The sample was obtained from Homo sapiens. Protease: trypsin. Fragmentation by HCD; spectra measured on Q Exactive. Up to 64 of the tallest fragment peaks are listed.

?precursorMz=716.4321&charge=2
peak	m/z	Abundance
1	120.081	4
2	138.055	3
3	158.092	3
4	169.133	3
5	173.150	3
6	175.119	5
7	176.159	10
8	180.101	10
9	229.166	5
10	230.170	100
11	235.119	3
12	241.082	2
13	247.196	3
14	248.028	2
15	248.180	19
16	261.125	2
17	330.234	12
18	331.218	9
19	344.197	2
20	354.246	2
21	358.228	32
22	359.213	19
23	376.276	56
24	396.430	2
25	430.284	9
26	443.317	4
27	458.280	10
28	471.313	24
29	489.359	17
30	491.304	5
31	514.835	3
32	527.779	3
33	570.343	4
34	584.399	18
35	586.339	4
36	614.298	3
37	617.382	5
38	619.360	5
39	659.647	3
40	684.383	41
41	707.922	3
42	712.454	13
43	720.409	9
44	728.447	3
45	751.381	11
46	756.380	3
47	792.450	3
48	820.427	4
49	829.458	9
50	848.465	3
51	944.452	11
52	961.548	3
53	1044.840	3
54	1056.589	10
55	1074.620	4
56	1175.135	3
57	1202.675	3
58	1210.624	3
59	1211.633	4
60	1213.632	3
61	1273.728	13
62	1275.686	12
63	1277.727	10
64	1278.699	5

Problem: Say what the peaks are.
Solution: 230.170: cleaved tag, 330.234: a1, 358.228: b1, 376.276: y1, 443.317: a2, 471.313: b2, 491.304: y2, 584.399: b3, 619.360: y3, 707.922: parent-17^2, 712.454: b4, 720.409: y4, 848.465: y5, 961.548: y6, 1056.589: b7

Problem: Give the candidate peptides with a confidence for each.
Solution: [+229.1629]-QLLQTQDK[+229.1629] [99%]

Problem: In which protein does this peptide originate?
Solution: PR domain zinc finger protein 2 (PRDM2, Q13029), residues 693 to 700.